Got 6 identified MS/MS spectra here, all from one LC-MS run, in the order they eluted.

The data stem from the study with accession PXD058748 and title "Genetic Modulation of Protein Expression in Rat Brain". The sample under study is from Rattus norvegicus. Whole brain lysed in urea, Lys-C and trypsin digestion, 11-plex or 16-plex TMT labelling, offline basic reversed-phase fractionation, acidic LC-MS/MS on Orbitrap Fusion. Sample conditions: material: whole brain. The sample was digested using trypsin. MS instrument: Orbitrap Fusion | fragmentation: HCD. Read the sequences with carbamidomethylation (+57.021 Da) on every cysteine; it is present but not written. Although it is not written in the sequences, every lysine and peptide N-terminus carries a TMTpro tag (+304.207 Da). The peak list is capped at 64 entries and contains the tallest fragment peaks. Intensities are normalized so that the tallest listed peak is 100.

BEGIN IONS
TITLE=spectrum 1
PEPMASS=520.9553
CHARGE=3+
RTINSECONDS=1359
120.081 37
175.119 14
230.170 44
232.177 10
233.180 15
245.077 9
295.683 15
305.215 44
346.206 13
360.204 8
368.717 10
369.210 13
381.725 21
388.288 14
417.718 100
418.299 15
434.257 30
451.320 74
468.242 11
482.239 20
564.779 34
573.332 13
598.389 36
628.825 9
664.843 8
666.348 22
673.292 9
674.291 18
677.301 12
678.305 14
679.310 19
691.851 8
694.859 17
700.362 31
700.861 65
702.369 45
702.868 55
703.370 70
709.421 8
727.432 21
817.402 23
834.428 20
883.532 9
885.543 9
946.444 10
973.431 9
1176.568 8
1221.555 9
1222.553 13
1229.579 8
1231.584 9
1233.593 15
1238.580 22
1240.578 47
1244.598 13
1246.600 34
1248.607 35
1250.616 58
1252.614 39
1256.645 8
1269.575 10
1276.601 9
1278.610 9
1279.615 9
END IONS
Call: EREDEFK
Conf.: 99%
Competing matches: none found
Modified residues: only the fixed ones | Cleavages seen: 6 of 6 | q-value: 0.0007 | Observed mass: 1559.844 Da
Interpreted peaks: 451.32: y1, 598.39: y2, 727.43: y3, 434.26: b1, 295.68: b2++, 360.20: b3++, 834.43: b4, 417.72: b4++, 482.24: b5++, 709.42: y3-H2O, 573.33: b2-NH3, 702.37: b3-NH3, 817.40: b4-NH3, 946.44: b5-NH3, 120.08: imm F, 305.22: intact tag

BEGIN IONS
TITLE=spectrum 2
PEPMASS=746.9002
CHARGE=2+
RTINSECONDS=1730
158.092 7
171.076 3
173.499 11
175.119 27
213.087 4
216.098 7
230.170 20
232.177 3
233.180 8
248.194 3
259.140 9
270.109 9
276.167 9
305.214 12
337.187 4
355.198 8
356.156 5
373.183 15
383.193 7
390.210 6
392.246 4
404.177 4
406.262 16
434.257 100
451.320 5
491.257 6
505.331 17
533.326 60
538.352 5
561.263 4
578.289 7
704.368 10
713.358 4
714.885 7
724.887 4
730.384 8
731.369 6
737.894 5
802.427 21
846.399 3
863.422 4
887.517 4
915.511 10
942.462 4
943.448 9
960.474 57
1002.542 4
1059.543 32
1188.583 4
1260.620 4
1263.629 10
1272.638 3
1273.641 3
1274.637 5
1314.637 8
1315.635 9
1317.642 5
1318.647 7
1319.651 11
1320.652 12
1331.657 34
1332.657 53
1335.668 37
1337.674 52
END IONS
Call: EVPDGISTNTR
Conf.: 99%
Competing matches: none found
Modified residues: only the fixed ones | Cleavages seen: 9 of 10 | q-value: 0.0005 | Observed mass: 1491.786 Da
Interpreted peaks: 175.12: y1, 276.17: y2, 390.21: y3, 491.26: y4, 578.29: y5, 863.42: y8, 960.47: y9, 1059.54: y10, 434.26: b1, 533.33: b2, 802.43: b5, 915.51: b6, 1002.54: b7, 158.09: y1-NH3, 259.14: y2-NH3, 373.18: y3-NH3, 561.26: y5-NH3, 337.19: y6-H2O++, 730.38: y7-H2O, 731.37: y7-NH3, 846.40: y8-NH3, 942.46: y9-H2O, 943.45: y9-NH3, 406.26: a1, 505.33: a2, 887.52: a6, 737.89: prec-H2O++, 213.09: internal PD, 216.10: internal TN, 270.11: internal PDG, 383.19: internal PDGI, 404.18: internal STNT, 305.21: intact tag

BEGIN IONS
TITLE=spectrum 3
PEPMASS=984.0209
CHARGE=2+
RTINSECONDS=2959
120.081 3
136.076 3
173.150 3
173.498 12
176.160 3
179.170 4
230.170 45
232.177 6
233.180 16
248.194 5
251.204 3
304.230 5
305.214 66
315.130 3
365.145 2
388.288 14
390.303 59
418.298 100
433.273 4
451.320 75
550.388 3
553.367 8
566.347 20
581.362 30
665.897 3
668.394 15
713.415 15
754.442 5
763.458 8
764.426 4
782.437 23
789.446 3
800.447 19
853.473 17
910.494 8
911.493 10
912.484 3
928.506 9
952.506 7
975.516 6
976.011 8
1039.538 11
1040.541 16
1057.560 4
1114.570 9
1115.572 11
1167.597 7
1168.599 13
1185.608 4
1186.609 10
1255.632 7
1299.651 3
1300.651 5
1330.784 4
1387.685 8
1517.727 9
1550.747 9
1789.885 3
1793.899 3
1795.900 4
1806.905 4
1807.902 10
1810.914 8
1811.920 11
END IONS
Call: IYSNAGEQSFDK
Conf.: 99%
Competing matches: none found
Modified residues: only the fixed ones | Cleavages seen: 11 of 11 | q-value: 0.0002 | Observed mass: 1966.027 Da
Interpreted peaks: 451.32: y1, 566.35: y2, 713.42: y3, 800.45: y4, 928.51: y5, 1114.57: y7, 1185.61: y8, 1299.65: y9, 418.30: b1, 581.36: b2, 668.39: b3, 782.44: b4, 853.47: b5, 910.49: b6, 1039.54: b7, 1167.60: b8, 764.43: b4-H2O, 390.30: a1, 553.37: a2, 754.44: a4, 975.52: prec-NH3++, 315.13: internal GEQ, 365.15: internal YSN, 120.08: imm F, 136.08: imm Y, 305.21: intact tag, 976.01: prec-NH3++ isotope, 1115.57: y7 isotope

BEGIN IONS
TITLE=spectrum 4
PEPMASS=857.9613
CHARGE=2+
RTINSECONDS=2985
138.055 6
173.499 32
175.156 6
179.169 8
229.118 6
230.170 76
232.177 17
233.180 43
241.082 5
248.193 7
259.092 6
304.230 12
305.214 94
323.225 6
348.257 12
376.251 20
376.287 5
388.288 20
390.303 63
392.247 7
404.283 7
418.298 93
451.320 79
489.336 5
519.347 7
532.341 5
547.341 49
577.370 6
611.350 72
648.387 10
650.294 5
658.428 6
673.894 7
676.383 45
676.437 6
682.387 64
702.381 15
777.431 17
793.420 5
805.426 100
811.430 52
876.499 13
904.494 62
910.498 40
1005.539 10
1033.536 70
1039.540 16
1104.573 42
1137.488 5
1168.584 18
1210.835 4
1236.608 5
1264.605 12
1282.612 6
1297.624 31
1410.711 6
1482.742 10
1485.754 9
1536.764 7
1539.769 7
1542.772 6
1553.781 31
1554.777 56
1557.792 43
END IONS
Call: IEEEVEACK
Conf.: 99%
Competing matches: none found
Modified residues: only the fixed ones | Cleavages seen: 8 of 8 | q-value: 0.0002 | Observed mass: 1713.908 Da
Interpreted peaks: 451.32: y1, 611.35: y2, 682.39: y3, 811.43: y4, 910.50: y5, 1039.54: y6, 1168.58: y7, 1297.62: y8, 418.30: b1, 547.34: b2, 676.38: b3, 805.43: b4, 904.49: b5, 1033.54: b6, 1104.57: b7, 1264.61: b8, 793.42: y4-H2O, 390.30: a1, 519.35: a2, 648.39: a3, 777.43: a4, 876.50: a5, 1005.54: a6, 1236.61: a8, 229.12: internal EV, 241.08: internal EE-H2O, 259.09: internal EE, 305.21: intact tag

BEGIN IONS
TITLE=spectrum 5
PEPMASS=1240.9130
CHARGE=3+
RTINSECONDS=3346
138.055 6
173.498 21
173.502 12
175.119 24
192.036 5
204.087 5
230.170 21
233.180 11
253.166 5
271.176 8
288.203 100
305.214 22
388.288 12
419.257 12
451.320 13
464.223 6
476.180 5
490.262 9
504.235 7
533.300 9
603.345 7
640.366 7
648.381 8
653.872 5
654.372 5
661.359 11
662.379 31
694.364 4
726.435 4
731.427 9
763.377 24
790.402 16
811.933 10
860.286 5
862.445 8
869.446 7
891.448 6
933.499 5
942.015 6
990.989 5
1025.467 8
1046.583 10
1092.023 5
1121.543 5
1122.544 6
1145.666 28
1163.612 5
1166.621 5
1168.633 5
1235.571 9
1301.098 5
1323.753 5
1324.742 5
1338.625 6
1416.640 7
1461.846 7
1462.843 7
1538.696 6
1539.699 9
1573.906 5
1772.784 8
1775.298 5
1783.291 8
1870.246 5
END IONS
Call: NNQETKPSDDENSDNSSECVVCLSDLR
Conf.: 99%
Competing matches: none found
Modified residues: only the fixed ones | Cleavages seen: 17 of 26 | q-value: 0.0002 | Observed mass: 3719.717 Da
Interpreted peaks: 175.12: y1, 288.20: y2, 490.26: y4, 603.35: y5, 763.38: y6, 862.45: y7, 1121.54: y9, 1538.70: y13, 419.26: b1, 533.30: b2, 661.36: b3, 790.40: b4, 891.45: b5, 1323.75: b6, 662.38: b6++, 811.93: b9++, 869.45: b10++, 990.99: b12++, 1092.02: b14++, 271.18: y2-NH3, 653.87: b6-NH3++, 476.18: internal SECV, 305.21: intact tag, 654.37: b6-NH3++ isotope, 1122.54: y9 isotope, 1539.70: y13 isotope

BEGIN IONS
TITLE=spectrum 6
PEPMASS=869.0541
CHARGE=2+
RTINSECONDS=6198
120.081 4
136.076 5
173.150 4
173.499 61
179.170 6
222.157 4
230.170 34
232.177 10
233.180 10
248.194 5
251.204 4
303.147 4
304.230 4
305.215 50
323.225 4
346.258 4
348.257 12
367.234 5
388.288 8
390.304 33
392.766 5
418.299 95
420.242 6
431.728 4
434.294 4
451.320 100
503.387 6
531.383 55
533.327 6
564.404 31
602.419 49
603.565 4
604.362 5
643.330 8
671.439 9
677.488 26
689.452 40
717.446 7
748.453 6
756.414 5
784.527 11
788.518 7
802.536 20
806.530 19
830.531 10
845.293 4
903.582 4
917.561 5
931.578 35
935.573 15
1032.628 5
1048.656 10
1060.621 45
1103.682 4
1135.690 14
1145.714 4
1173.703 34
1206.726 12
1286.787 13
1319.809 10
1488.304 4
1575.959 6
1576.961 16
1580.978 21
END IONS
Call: LLASLEELIK
Conf.: 99%
Competing matches: none found
Modified residues: only the fixed ones | Cleavages seen: 9 of 9 | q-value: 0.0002 | Observed mass: 1736.094 Da
Interpreted peaks: 451.32: y1, 564.40: y2, 677.49: y3, 806.53: y4, 935.57: y5, 1048.66: y6, 1135.69: y7, 1206.73: y8, 1319.81: y9, 418.30: b1, 531.38: b2, 602.42: b3, 689.45: b4, 802.54: b5, 931.58: b6, 1060.62: b7, 1173.70: b8, 1286.79: b9, 434.29: y1-NH3, 788.52: y4-H2O, 917.56: y5-H2O, 671.44: b4-H2O, 784.53: b5-H2O, 390.30: a1, 503.39: a2, 903.58: a6, 1032.63: a7, 1145.71: a8, 305.22: intact tag